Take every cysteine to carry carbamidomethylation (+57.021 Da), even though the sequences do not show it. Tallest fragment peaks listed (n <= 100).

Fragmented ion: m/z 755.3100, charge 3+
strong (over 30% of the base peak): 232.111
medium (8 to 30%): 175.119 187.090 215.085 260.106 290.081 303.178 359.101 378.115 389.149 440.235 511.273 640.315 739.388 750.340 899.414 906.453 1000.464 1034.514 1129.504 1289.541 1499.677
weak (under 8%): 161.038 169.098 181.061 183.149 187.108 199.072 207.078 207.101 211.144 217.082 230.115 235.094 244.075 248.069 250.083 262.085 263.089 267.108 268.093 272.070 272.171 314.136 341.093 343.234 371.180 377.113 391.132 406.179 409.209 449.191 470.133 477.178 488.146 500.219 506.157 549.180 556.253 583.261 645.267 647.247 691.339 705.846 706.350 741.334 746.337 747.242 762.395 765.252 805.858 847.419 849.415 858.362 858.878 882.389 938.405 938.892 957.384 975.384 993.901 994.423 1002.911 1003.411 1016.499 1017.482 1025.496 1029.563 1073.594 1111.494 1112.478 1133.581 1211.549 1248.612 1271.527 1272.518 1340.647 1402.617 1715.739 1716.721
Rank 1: CVECSEPLCETCVEAHQR, near certain, 99%
PTMs: only the fixed ones; Theoretical neutral mass: 2262.9126 Da; Precursor mass error: -2.0 ppm; Share of listed intensity explained: 69%; Organism: Homo sapiens; Stretches of unproven order: C1-V2, S5-E6
Annotation:
- 175.119: y1
- 183.149: internal-PL-CO
- 199.072: internal-SE-H2O
- 211.144: internal-PL
- 217.082: internal-SE
- 232.111: a2
- 244.075: internal-TC-H2O
- 248.069: internal-CS
- 260.106: b2
- 262.085: internal-TC
- 272.070: internal-EC-H2O
- 290.081: internal-EC
- 303.178: y2
- 314.136: internal-SEP
- 359.101: internal-ECS-H2O
- 377.113: internal-ECS
- 389.149: b3
- 440.235: y3
- 500.219: internal-EPLC
- 506.157: internal-ECSE
- 511.273: y4
- 549.180: b4
- 556.253: y9-H2O^2+
- 640.315: y5
- 645.267: y10^2+
- 739.388: y6
- 741.334: y12-H2O^2+
- 747.242: b6-H2O
- 750.340: y12^2+
- 765.252: b6
- 805.858: y13-H2O^2+
- 882.389: y7-NH3
- 899.414: y7
- 957.384: b8-H2O
- 975.384: b8
- 993.901: y16-H2O^2+
- 1000.464: y8
- 1002.911: y16^2+
- 1111.494: y9-H2O
- 1112.478: y9-NH3
- 1129.504: y9
- 1271.527: y10-H2O
- 1272.518: y10-NH3
- 1289.541: y10
- 1402.617: y11
- 1499.677: y12
- 1715.739: y14

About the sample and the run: The sample analysed here came from Homo sapiens. Sample conditions: strain: OVISE; material: cultured cells; genotype: ARID1A mutant with tet-inducible wild-type ARID1A; treatment: doxycycline (ARID1A induction); dose: 1 µg/ml; time: 96 h; medium: RPMI 1640 with 10% fetal calf serum. Precursors were fragmented using HCD.